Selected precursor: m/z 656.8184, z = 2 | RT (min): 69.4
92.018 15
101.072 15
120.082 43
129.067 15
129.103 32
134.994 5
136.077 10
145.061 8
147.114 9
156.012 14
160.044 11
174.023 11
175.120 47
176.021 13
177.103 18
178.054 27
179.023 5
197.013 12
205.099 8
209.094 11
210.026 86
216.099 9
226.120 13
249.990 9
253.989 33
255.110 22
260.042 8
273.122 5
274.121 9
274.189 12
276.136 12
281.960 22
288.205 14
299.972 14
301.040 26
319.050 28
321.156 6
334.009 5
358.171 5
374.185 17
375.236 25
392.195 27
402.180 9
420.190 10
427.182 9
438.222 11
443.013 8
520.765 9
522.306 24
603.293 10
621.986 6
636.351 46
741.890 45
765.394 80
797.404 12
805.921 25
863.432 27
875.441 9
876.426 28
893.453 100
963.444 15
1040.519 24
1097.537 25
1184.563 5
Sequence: AGSGFQENFTVR
Conf.: confident
Formula: C57H85N17O19; Precursor mass error: +1.1 ppm; Share of listed intensity explained: 50%; Cleavages seen: 10 of 11; Stretches of unproven order: A1-G2
Marked peaks: {"y(7)": 893.453, "y(6)": 765.394, "y(1)": 175.120, "y(5)": 636.351, "Imm-F": 120.082, "y(7)-NH3": 876.426, "a(5)": 392.195, "y(3)": 375.236, "y(9)": 1097.537, "y(8)": 1040.519, "y(4)": 522.306, "b(4)-H2O": 255.110, "int(GF-CO)": 177.103, "b(2)": 129.067, "a(2)": 101.072, "int(FQ)": 276.136, "y(2)": 274.189, "y(7)-H2O²⁺": 438.222, "b(5)": 420.190, "b(3)": 216.099, "y(7)-H2O": 875.441, "y(8)²⁺": 520.765, "b(5)-H2O": 402.180, "int(GF)": 205.099, "int(GS)": 145.061, "b(4)": 273.122}

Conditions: enzyme=trypsin. The spectra were recorded on Q Exactive.